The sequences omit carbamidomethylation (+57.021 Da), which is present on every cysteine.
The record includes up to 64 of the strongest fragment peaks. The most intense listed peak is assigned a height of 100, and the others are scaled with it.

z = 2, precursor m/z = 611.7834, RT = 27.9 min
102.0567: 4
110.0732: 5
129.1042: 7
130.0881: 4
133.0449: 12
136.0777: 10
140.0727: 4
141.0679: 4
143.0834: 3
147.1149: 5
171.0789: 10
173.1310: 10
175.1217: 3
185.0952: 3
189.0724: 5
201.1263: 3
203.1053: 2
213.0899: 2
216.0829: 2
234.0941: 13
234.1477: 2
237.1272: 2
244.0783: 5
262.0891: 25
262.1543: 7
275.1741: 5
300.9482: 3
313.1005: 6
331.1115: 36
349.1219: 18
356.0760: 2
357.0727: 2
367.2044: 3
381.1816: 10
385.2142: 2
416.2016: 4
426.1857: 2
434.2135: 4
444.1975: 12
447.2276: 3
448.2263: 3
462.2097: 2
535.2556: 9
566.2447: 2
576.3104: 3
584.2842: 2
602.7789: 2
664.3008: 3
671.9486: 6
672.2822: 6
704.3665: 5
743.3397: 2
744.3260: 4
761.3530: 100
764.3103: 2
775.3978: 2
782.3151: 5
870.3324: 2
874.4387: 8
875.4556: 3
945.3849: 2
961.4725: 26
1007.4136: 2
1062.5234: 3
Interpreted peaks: y1 175.1217, y2 262.1543, y4 448.2263, y5 535.2556, y6 664.3008, y7 761.3530, y7^2 381.1816, y8 874.4387, y9 961.4725, y10 1062.5234, b2 262.0891, b3 349.1219, b4 462.2097, y7-H2O 743.3397, y7-NH3 744.3260, b2-H2O 244.0783, b3-H2O 331.1115, b4-H2O 444.1975, a1 133.0449, a2 234.0941, a4 434.2135, parent-H2O^2 602.7789, internal SL-CO 173.1310, internal SL 201.1263, Imm-E 102.0567
Possible peptides: {"CTSLPESGESR": 0.99}
Calculated mass: 1221.5296 Da
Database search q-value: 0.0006
From protein: M3 family oligoendopeptidase (RAK27_06750, A0AAW9JS55)
Protein positions: 363-373
Specificity: one end was not made by the enzyme
Stretches of unproven order: G8-E9

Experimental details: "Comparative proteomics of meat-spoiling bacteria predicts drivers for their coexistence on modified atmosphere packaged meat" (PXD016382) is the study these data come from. Conditions of this sample: material: bacterial cells; medium: meat simulation medium; time: exponential growth phase. Protease used: trypsin. For these measurements the instrument was Q Exactive HF-X and fragmentation was done by HCD.